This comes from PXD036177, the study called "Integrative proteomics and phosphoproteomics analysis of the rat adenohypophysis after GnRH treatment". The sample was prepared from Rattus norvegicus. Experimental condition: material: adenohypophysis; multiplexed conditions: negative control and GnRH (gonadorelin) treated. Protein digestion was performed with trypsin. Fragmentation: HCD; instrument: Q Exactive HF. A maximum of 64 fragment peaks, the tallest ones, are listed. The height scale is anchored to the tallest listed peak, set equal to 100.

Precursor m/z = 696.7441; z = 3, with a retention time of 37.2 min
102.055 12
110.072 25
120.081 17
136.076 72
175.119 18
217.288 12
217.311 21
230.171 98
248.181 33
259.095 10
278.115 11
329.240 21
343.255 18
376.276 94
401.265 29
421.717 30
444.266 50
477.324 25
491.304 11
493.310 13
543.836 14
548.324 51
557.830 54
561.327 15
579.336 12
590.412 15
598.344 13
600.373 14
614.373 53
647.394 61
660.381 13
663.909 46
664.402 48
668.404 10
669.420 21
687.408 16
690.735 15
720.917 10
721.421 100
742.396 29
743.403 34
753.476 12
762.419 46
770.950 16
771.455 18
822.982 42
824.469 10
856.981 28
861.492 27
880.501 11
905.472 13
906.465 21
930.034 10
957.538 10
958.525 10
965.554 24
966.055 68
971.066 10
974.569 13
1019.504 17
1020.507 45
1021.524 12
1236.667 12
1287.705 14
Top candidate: [TMT6plex]-VDK[TMT6plex]PSEIVDVGDK[TMT6plex], almost certain, 99%
Molecular formula: C84[13C]12H161N18[15N]3O29; Mass error: +1.1 ppm; Backbone bonds with an ion: 11 of 12; Protein: Zinc finger CCHC domain-containing protein 17 (Zcchc17, A6ISP0); Measured neutral mass: 2087.210 Da; Residues the ladder does not order: P4-S5
Interpreted peaks:
102.055 12 imm. E
110.072 25 unknown
120.081 17 unknown
136.076 72 unknown
175.119 18 unknown
217.288 12 unknown
217.311 21 unknown
230.171 98 whole tag
248.181 33 unknown
259.095 10 unknown
278.115 11 unknown
329.240 21 b1
343.255 18 unknown
376.276 94 y1
401.265 29 b3++
421.717 30 unknown
444.266 50 b2
477.324 25 unknown
491.304 11 y2
493.310 13 b5++
543.836 14 unknown
548.324 51 y3
557.830 54 b6++
561.327 15 unknown
579.336 12 unknown
590.412 15 unknown
598.344 13 unknown
600.373 14 unknown
614.373 53 b7++
647.394 61 y4
660.381 13 unknown
663.909 46 b8++
664.402 48 unknown
668.404 10 unknown
669.420 21 unknown
687.408 16 unknown
690.735 15 precursor-H2O+++
720.917 10 unknown
721.421 100 b9++
742.396 29 unknown
743.403 34 unknown
753.476 12 unknown
762.419 46 y5
770.950 16 b10++
771.455 18 b10++ iso1
822.982 42 y11++
824.469 10 unknown
856.981 28 b12++
861.492 27 y6
880.501 11 y12++
905.472 13 unknown
906.465 21 unknown
930.034 10 unknown
957.538 10 y7-NH3
958.525 10 unknown
965.554 24 unknown
966.055 68 unknown
971.066 10 unknown
974.569 13 y7
1019.504 17 unknown
1020.507 45 unknown
1021.524 12 unknown
1236.667 12 unknown
1287.705 14 y10